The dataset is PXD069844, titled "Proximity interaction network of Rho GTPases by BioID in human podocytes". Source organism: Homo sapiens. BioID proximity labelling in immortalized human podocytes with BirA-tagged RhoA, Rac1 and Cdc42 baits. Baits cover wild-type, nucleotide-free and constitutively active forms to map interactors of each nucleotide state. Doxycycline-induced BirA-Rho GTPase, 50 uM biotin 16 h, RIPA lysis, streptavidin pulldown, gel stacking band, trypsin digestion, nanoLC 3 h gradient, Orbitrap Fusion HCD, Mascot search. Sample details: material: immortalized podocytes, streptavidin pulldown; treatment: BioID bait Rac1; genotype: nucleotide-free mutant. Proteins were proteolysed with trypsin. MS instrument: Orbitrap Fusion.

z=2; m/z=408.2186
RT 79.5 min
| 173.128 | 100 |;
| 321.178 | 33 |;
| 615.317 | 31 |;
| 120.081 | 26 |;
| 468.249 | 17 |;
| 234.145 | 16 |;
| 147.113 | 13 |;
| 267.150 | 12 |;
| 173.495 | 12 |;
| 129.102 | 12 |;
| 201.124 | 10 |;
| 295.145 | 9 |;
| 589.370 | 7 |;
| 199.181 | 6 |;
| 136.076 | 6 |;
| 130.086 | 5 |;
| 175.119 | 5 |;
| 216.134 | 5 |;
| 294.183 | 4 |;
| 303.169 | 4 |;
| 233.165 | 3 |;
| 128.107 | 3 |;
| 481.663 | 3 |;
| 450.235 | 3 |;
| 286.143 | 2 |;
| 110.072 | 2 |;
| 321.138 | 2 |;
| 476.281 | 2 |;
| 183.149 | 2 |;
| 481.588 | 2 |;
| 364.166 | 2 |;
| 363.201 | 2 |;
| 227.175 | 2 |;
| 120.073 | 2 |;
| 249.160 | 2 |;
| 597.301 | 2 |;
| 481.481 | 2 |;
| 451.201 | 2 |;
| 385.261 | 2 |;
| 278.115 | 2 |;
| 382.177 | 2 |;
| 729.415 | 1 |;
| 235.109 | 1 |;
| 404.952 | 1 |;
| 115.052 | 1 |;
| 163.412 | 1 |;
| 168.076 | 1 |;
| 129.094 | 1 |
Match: SLFFSSK
Confidence: 0.99
Precursor mass error: +0.2 ppm | Intensity explained: 78% | Cleavages seen: 5 of 6 | Measured neutral mass: 814.423 Da
Fragment matches:
- a2, 173.128
- y3, 321.178
- y5, 615.317
- imm. F, 120.081
- y4, 468.249
- y2, 234.145
- y1, 147.113
- int FF-CO, 267.150
- y1-H2O, 129.102
- b2, 201.124
- int FF, 295.145
- y1-NH3, 130.086
- y2-H2O, 216.134
- y3-H2O, 303.169
- y4-H2O, 450.235
- int FFS-H2O, 364.166
- y5-H2O, 597.301
- int FFS, 382.177
- int FS, 235.109